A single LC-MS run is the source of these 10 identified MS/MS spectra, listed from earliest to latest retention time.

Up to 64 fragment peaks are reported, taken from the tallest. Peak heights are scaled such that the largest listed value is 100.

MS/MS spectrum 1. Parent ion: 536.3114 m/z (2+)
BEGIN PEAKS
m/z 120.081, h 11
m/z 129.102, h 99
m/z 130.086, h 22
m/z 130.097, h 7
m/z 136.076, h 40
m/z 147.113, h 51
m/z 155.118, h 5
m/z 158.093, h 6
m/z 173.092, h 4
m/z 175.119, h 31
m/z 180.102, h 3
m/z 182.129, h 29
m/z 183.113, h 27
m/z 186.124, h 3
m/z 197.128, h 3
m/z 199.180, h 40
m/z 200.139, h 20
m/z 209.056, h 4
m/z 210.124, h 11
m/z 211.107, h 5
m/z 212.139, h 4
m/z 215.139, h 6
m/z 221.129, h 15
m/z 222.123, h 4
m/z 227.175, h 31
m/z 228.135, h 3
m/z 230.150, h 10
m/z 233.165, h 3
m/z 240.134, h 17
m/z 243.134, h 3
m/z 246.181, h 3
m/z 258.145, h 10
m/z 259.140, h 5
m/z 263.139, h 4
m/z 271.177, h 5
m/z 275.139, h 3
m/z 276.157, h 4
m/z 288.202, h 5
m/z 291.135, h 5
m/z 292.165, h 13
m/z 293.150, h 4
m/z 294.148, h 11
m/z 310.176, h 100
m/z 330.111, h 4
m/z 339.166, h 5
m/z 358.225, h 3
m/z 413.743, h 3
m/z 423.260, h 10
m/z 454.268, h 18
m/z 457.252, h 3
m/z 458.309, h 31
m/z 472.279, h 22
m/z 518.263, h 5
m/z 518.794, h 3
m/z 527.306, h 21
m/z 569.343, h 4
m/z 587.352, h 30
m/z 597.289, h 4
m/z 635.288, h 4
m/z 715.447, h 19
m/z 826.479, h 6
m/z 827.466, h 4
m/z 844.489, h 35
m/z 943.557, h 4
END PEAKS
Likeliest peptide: QVEKEGIIR, very high, 99%
Matched peaks:
y7	844.489
y1	175.119
y4	458.309
y5	587.352
y8²⁺	472.279
precursor-H2O²⁺	527.306
a2	200.139
y6	715.447
b2-H2O	210.124
y1-NH3	158.093
y7-H2O	826.479
y2	288.202
y2-NH3	271.177
b3-H2O	339.166
b2-NH3	211.107
y7-NH3	827.466
b5-NH3	597.289
y8	943.557
y5-H2O	569.343
y6²⁺	358.225
y7-H2O²⁺	413.743
b2	228.135

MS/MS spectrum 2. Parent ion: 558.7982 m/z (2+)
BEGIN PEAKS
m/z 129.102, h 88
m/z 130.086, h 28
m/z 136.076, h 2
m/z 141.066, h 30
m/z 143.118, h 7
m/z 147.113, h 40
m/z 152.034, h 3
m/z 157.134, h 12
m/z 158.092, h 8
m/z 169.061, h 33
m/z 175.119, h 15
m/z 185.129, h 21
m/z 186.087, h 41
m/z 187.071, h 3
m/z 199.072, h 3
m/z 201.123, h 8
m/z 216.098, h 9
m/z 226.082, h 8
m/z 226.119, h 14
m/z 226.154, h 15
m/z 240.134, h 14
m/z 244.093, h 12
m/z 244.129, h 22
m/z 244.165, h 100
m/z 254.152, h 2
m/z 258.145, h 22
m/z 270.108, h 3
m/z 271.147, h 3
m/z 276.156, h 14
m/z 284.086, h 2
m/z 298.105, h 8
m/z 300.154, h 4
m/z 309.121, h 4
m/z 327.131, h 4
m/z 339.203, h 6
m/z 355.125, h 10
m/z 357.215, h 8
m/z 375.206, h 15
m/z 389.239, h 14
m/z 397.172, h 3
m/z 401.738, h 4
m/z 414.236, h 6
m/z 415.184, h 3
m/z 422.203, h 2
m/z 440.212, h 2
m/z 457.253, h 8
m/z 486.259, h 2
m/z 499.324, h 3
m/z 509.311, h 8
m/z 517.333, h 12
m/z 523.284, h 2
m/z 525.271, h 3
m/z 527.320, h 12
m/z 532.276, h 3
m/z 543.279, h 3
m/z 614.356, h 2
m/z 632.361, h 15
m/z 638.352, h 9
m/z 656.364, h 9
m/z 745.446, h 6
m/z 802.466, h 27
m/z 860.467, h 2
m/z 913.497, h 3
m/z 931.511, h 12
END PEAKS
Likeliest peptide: ANEGLDKIEK, very high, 99%
Matched peaks:
y1-H2O	129.102
b2	186.087
y1	147.113
b2-NH3	169.061
y1-NH3	130.086
y7	802.466
y2-H2O	258.145
y5	632.361
y2	276.156
y3	389.239
y4	517.333
y8	931.511
b4-NH3	355.125
a2	158.092
int. LDK	357.215
b3-NH3	298.105
y8-H2O²⁺	457.253
int. GLDK	414.236
y6	745.446
y7²⁺	401.738
int. EGL	300.154
y8-H2O	913.497
y4-H2O	499.324
int. EGLD	415.184
y5-H2O	614.356
int. DKIE	486.259
y9²⁺	523.284

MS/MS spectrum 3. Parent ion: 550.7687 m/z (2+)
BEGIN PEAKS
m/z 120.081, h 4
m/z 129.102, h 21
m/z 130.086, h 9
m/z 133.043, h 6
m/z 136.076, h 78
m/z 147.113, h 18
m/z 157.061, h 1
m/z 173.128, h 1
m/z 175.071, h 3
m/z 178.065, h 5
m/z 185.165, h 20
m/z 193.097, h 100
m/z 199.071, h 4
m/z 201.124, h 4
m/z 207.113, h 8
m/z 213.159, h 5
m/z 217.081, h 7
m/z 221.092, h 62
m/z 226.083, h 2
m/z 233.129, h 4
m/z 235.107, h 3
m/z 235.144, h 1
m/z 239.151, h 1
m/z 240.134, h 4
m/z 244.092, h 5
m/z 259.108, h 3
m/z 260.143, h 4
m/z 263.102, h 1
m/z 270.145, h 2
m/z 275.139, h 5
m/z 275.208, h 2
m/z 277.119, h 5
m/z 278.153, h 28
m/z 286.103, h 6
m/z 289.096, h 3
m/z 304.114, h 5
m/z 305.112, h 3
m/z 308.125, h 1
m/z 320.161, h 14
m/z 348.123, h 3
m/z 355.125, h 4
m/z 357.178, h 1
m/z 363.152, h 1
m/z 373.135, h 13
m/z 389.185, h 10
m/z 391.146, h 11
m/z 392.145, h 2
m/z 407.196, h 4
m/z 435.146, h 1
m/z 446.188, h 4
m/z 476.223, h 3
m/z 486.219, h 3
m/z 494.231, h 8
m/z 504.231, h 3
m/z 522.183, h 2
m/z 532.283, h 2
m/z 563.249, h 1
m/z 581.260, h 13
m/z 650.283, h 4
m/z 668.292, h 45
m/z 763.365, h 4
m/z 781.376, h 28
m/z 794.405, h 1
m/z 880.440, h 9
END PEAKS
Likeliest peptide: GYVISSSEMK, very high, 99%
Matched peaks:
a2	193.097
immonium Y	136.076
b2	221.092
y6	668.292
y2	278.153
y7	781.376
y1-H2O	129.102
int. VI-CO	185.165
y1	147.113
b3	320.161
y5	581.260
int. SSSE	391.146
y3-H2O	389.185
y1-NH3	130.086
y8	880.440
y4	494.231
int. SE	217.081
int. SSE-H2O	286.103
int. SSE	304.114
int. VI	213.159
y3	407.196
int. SE-H2O	199.071
y6-H2O	650.283
y2-H2O	260.143
int. IS	201.124
y7-H2O	763.365
int. SS	175.071
int. SEM	348.123
int. SS-H2O	157.061
y5-H2O	563.249
int. IS-CO	173.128

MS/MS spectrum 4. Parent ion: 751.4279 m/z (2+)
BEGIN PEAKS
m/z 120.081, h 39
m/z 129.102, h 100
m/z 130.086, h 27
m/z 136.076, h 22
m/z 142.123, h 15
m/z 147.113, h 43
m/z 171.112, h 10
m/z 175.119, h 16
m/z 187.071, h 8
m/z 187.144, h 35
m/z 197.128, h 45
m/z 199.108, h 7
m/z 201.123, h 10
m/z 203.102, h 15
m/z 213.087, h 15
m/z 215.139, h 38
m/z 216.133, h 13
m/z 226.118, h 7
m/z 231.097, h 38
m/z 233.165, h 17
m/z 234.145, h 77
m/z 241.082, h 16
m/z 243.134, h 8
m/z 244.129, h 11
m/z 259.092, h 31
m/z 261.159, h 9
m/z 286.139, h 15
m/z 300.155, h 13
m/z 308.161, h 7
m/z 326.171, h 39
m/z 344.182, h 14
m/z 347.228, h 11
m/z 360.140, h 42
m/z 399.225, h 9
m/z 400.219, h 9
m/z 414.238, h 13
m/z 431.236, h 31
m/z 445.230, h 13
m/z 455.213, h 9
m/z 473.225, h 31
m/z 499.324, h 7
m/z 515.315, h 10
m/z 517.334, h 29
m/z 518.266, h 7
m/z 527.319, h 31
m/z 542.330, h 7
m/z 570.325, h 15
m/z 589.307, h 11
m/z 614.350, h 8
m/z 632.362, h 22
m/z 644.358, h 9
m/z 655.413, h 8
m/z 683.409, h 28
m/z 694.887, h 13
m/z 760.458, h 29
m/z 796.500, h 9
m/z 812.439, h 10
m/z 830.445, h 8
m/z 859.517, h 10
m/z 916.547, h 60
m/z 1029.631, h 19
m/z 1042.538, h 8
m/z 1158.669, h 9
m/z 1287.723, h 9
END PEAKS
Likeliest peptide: ITEEIGVKDGLISK, very high, 99%
Matched peaks:
y1-H2O	129.102
y2	234.145
y9	916.547
b2-H2O	197.128
y1	147.113
int. TEE	360.140
b3-H2O	326.171
int. TE	231.097
b2	215.139
a2	187.144
int. EE	259.092
b4	473.225
y5	517.334
y7	760.458
y1-NH3	130.086
y6	632.362
y10	1029.631
int. EE-H2O	241.082
int. TE-CO	203.102
int. DGL	286.139
int. TE-H2O	213.087
b3	344.182
y13²⁺	694.887
y2-H2O	216.133
int. KDGL	414.238
int. EIG	300.155
a4	445.230
y3	347.228
int. KD	244.129
int. IG	171.112
y10²⁺	515.315
int. IS	201.123
y8	859.517
y12²⁺	644.358
b4-H2O	455.213
int. EIGV	399.225
y11	1158.669
y12	1287.723
int. GVKD	400.219
b10	1042.538
int. EI	243.134
y6-H2O	614.350
y5-H2O	499.324

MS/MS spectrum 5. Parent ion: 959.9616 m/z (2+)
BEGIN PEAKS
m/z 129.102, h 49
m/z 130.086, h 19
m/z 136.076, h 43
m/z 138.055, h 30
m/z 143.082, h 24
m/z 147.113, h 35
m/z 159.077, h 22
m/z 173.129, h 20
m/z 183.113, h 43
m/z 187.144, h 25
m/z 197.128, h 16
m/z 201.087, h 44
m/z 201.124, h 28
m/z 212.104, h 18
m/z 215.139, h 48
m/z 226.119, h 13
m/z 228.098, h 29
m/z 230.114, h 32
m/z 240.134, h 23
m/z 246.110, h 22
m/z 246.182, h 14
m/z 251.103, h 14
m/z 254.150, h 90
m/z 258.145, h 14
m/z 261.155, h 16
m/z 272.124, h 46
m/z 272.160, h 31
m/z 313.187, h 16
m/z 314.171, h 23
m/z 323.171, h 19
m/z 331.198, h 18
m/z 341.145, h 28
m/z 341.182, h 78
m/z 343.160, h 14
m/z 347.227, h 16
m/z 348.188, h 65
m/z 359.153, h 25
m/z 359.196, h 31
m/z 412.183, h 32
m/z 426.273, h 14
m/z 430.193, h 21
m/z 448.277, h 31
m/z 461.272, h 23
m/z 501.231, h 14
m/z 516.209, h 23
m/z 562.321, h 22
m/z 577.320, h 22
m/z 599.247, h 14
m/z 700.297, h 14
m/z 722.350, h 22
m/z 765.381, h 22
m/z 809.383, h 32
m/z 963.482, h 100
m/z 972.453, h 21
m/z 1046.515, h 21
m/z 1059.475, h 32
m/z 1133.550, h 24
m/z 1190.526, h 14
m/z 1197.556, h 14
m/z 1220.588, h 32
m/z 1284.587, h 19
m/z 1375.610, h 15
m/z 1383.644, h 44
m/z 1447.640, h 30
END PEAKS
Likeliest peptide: LTGSIYSSM[Oxidation]PTGMETTVK, very high, 99%
Matched peaks:
y9	963.482
b3-H2O	254.150
b4-H2O	341.182
y1-H2O	129.102
b2	215.139
y13-CH4SO	1383.644
immonium Y	136.076
y1	147.113
y12-CH4SO	1220.588
b4	359.196
y4	448.277
b3	272.160
y13	1447.640
int. TGS-H2O	228.098
a2	187.144
y11-CH4SO	1133.550
int. GSI-H2O	240.134
int. PTGME	516.209
y7	765.381
y5	577.320
int. TGS	246.110
y10-CH4SO	1046.515
y12	1284.587
y1-NH3	130.086
a4	331.198
y3	347.227
b2-H2O	197.128
y11	1197.556
int. GSI	258.145
y2	246.182

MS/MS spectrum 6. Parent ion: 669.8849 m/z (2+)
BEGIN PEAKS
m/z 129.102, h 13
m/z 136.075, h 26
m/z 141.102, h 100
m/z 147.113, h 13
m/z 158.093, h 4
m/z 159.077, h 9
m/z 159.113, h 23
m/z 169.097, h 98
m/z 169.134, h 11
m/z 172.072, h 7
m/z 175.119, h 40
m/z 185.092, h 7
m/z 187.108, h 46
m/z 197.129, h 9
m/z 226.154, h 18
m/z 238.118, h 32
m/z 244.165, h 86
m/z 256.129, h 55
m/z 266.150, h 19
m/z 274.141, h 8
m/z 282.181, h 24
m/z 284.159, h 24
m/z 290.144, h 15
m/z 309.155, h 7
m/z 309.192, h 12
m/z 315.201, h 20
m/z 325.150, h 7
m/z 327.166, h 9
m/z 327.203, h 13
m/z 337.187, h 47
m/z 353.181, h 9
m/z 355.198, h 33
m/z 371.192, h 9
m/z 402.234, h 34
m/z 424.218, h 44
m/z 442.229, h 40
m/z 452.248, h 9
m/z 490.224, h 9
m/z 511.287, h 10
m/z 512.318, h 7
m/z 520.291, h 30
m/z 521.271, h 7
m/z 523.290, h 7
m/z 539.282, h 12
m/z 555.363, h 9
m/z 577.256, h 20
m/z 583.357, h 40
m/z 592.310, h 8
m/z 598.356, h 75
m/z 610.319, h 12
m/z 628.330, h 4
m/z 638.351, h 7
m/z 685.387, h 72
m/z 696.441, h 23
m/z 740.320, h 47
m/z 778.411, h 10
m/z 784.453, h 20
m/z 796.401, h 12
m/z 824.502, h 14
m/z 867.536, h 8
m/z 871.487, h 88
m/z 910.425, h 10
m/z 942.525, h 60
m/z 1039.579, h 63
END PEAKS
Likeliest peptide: VSIPASVSPVSAPK, very high, 99%
Matched peaks:
b2-H2O	169.097
y9	871.487
y2	244.165
y6	598.356
y7	685.387
y11	1039.579
y10	942.525
int. PAS	256.129
b2	187.108
int. PASVS	442.229
y4	402.234
int. PASV	355.198
int. PAS-H2O	238.118
y11²⁺	520.291
b3-H2O	282.181
int. VSP	284.159
a2	159.113
y3	315.201
y8	784.453
int. VSP-H2O	266.150
y2-H2O	226.154
y1	147.113
y1-H2O	129.102
int. PASVSP	539.282
int. PV-CO	169.134
y11-H2O²⁺	511.287
int. PV	197.129
int. SVSP	371.192
int. PVSAP	452.248
int. AS	159.077
int. SVS	274.141
int. SP	185.092
Probably mixed in: LRELAIQASNGIYSAEDR/3 at m/z 669.35, with y1 175.119, y2 290.144, y4 490.224, b4 512.318, y5 577.256, b5 583.357, b6 696.441, y6 740.320, b7 824.502, y8 910.425

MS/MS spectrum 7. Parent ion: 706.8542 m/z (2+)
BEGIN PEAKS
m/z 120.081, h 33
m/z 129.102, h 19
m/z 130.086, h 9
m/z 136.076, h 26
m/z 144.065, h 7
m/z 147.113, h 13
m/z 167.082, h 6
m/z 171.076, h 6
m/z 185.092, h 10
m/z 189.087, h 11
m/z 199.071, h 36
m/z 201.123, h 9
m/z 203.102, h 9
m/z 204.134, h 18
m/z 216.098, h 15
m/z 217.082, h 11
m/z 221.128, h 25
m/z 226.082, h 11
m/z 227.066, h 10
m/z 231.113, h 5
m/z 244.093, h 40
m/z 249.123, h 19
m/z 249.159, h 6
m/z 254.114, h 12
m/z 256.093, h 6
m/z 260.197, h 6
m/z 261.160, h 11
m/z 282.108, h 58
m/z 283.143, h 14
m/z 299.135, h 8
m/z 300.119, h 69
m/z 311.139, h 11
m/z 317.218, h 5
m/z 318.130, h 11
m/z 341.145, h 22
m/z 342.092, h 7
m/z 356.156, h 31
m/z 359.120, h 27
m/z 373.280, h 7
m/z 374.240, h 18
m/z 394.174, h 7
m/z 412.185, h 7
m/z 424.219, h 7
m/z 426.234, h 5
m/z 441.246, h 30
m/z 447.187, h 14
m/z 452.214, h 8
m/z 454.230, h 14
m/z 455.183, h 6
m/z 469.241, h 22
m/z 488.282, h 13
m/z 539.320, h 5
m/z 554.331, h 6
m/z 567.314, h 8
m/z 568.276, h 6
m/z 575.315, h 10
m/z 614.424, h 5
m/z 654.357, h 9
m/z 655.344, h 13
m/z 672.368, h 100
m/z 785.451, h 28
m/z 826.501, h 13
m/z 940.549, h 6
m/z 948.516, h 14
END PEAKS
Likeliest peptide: DTTFYLPSNGIGK, very high, 99%
Matched peaks:
y7	672.368
b3-H2O	300.119
b2-H2O	199.071
immonium F	120.081
int. PSNG	356.156
y8	785.451
immonium Y	136.076
int. TF-CO	221.128
int. PSNGI	469.241
int. TF	249.123
y1-H2O	129.102
y2	204.134
y4	374.240
int. FY-CO	283.143
y9	948.516
b4-H2O	447.187
y5	488.282
y1	147.113
y7-NH3	655.344
b3	318.130
b2	217.082
int. FY	311.139
a2	189.087
int. PS	185.092
y6	575.315
y1-NH3	130.086
int. TT	203.102
y7-H2O	654.357
int. PSN	299.135
int. TFY	412.185
int. TFY-H2O	394.174
int. PS-H2O	167.082
int. TF-H2O	231.113
y3	317.218
Probably mixed in: NEDINPDQILLK/2 at m/z 706.38, with b2 244.093, y2 260.197, b3 359.120, y3 373.280, y5 614.424, y7 826.501, y8 940.549

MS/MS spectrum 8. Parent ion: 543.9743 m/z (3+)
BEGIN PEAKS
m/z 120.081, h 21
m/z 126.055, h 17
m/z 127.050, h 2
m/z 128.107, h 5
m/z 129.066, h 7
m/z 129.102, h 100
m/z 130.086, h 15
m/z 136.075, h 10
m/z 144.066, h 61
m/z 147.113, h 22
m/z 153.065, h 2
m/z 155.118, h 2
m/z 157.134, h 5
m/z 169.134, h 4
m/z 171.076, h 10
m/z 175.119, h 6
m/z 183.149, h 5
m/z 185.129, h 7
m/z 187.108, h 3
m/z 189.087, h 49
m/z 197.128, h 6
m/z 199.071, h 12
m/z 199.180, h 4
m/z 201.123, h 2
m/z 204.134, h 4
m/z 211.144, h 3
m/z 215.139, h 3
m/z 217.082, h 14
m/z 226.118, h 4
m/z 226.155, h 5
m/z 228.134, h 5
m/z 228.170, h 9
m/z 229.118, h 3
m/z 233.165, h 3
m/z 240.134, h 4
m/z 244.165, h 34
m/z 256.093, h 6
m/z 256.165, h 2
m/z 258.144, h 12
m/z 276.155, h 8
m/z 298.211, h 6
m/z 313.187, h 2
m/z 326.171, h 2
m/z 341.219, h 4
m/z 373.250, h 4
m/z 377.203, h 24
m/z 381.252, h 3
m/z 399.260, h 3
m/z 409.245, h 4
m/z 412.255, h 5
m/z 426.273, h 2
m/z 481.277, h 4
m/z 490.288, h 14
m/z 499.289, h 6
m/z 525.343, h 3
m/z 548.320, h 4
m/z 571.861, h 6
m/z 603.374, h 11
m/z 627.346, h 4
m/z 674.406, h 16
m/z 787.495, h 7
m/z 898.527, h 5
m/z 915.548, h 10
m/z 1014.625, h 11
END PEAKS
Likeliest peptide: DTGDVKVQIALLTEK, very high, 99%
Matched peaks:
y1-H2O	129.102
a2	189.087
y3	377.203
y1	147.113
y6	674.406
y1-NH3	130.086
b2	217.082
y4	490.288
b2-H2O	199.071
y2-H2O	258.144
y5	603.374
y9	1014.625
y8	915.548
y2	276.155
y7	787.495
int. IAL	298.211
b3-H2O	256.093
y10²⁺	571.861
y8-NH3	898.527
int. VQIA	412.255
int. VQI	341.219
int. ALLT	399.260
int. QIAL	426.273
int. QIA	313.187

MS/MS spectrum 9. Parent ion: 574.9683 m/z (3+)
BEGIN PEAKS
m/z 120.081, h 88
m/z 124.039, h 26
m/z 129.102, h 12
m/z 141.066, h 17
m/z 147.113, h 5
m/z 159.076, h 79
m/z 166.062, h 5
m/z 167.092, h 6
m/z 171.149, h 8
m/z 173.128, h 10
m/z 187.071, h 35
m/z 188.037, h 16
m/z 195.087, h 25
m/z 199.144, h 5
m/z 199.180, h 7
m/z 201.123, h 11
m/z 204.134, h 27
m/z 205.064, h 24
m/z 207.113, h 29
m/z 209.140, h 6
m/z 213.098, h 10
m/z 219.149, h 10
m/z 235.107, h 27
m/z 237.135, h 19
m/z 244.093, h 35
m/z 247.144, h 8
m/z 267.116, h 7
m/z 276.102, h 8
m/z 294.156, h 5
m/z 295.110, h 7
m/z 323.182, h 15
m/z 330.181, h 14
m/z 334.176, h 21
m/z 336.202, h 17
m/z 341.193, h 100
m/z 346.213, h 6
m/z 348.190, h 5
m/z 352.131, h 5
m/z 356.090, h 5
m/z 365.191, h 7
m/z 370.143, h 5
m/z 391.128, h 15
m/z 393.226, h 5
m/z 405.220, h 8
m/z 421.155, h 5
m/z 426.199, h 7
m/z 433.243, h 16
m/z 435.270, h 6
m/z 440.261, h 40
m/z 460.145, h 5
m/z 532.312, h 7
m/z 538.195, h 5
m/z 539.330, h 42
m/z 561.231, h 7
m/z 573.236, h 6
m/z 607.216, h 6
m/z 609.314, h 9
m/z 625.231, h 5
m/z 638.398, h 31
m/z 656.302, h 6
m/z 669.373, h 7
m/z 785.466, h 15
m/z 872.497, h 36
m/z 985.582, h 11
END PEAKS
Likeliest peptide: DAGM[Oxidation]FSLISFVVVHGK, very high, 99%
Matched peaks:
y3	341.193
immonium F	120.081
a2	159.076
y5	539.330
y4	440.261
y8	872.497
b2	187.071
b3	244.093
y6	638.398
int. FS-CO	207.113
y2	204.134
int. FS	235.107
int. HG	195.087
int. GM[Oxidation]	205.064
int. SFV	334.176
int. VH	237.135
int. VVH	336.202
int. SFVV	433.243
b4	391.128
y3-H2O	323.182
y7	785.466
int. FSL-H2O	330.181
y1-H2O	129.102
y9	985.582
int. SL	201.123
int. FV-CO	219.149
int. SL-CO	173.128
int. AGM[Oxidation]	276.102
int. FV	247.144
int. VV-CO	171.149
int. M[Oxidation]F	295.110
int. M[Oxidation]F-CO	267.116
b6-CH4SO	561.231
int. FVV	346.213
b6-H2O	607.216
int. VVVH	435.270
int. VH-CO	209.140
int. HG-CO	167.092
int. FSL	348.190
int. VV	199.144
int. VVHG	393.226
b6	625.231
int. VHG	294.156
y1	147.113
int. GM[Oxidation]F	352.131
b5	538.195

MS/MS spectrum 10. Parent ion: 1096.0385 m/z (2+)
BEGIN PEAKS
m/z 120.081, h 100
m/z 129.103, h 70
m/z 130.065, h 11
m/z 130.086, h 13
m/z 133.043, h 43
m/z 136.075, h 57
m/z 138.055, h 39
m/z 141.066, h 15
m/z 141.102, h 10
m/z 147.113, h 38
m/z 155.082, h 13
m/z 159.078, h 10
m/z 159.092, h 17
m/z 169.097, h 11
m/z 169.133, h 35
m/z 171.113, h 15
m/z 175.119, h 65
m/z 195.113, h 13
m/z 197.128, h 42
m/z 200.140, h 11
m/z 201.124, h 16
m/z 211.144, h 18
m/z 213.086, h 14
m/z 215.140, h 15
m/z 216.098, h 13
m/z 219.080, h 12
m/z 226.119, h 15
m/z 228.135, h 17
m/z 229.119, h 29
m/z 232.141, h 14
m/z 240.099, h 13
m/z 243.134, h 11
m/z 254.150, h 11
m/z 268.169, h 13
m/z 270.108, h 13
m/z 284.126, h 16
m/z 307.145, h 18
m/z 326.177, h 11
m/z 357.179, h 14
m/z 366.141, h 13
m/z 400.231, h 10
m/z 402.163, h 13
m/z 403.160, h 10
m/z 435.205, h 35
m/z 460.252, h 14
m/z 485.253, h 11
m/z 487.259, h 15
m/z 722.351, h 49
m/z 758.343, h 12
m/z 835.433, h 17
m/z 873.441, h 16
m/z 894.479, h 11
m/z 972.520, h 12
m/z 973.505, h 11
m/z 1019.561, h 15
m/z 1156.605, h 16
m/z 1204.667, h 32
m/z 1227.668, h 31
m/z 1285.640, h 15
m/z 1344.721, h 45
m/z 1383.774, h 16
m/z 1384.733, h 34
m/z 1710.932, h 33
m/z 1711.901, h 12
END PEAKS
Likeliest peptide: AGGTDLAM[Oxidation]NPVEALLSSLGAC[Carbamidomethyl]K, high, 90%
Matched peaks:
y1-H2O	129.103
y7	722.351
y13	1344.721
immonium C(cam)	133.043
y1	147.113
y4	435.205
y2	307.145
y8	835.433
y10	1019.561
b5	402.163
y1-NH3	130.086

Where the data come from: Origin (species): Treponema denticola ATCC 35405. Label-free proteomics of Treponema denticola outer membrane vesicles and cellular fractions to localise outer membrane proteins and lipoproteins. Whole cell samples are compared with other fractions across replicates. Experimental condition: strain: ATCC 35405. The digestion used trypsin. Source instrument: Q Exactive.